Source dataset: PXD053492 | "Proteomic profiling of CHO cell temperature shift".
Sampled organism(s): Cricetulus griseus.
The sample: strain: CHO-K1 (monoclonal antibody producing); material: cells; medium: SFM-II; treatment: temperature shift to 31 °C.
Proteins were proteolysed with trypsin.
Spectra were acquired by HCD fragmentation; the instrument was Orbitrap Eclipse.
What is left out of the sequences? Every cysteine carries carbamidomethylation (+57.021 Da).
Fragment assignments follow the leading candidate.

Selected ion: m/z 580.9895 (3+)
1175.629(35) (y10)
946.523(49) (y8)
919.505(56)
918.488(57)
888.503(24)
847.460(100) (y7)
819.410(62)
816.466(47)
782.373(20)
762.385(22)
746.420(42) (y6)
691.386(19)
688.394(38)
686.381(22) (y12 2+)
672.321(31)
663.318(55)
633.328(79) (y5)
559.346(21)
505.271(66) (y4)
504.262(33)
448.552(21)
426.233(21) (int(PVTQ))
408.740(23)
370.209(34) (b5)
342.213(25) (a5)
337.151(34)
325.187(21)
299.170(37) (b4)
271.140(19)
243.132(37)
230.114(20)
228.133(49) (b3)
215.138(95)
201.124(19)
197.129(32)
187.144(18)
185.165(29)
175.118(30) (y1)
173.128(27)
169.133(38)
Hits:
- AGVAAPVTQVTLQTTQR, 99%
Error: -3.6 ppm | Bond coverage: 10 of 16